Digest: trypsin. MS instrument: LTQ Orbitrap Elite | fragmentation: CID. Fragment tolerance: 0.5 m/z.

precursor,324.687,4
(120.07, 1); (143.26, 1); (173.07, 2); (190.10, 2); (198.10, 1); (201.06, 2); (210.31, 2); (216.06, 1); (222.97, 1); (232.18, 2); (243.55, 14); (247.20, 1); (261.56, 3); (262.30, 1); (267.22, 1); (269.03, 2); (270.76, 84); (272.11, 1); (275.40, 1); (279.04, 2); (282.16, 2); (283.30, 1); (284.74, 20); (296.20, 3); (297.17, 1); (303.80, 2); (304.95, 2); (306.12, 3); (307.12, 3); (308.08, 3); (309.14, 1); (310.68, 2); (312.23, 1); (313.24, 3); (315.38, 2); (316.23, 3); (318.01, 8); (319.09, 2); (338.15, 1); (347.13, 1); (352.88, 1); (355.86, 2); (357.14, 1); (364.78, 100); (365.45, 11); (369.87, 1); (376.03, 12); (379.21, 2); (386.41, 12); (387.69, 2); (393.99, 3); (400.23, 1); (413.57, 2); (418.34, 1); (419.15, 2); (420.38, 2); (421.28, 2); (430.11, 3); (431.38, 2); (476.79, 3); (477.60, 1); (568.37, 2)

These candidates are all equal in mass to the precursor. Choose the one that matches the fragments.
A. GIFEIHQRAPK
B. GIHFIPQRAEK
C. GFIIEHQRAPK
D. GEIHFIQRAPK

GIHFIPQRAEK (B). b and y ion matches: 4 for A, 10 for B, 5 for C and 4 for D.

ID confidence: high
Ions assigned: 316.23: y5++, 364.78: y6++, 243.55: y6+++, 376.03: y9+++, 308.08: b3, 568.37: b5, 284.74: b5++